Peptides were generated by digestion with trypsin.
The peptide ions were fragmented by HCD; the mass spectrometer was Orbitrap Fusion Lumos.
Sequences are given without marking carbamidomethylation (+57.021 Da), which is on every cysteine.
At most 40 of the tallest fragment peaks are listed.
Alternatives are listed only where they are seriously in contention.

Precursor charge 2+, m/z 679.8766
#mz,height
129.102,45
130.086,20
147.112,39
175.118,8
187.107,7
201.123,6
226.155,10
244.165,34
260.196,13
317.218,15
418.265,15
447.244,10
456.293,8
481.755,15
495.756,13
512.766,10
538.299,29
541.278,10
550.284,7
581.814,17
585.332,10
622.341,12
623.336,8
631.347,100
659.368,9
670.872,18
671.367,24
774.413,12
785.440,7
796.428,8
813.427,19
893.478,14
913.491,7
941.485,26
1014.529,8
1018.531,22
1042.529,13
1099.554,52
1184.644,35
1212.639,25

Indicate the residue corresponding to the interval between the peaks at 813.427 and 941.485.
For a gap of 128.058, the match is glutamine (Q), with residue mass 128.059.

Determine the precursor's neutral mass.
With 1.00728 as the proton mass, (m/z − 1.00728) × 2 = 1357.739 Da.

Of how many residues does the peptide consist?
Its length is 12 residues.

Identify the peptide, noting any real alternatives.
  ISVREPMQTGIK - secure, 99%

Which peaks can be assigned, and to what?
147.112: y1 +K, 260.196: y2 +I, 317.218: y3 +G, 418.265: y4 +T, 774.413: y7 +PMQ, 623.336: y11^2, 201.123: b2 +IS, 456.293: b4 +VR, 585.332: b5 +E, 813.427: b7 +PM, 941.485: b8 +Q, 1042.529: b9 +T, 1099.554: b10 +G, 550.284: b10^2, 1212.639: b11 +I, 129.102: y1-H2O, 130.086: y1-NH3, 512.766: b9-H2O^2, 541.278: b10-H2O^2, 913.491: a8, 1184.644: a11, 670.872: parent-H2O^2, 671.367: parent-NH3^2, 187.107: SV internal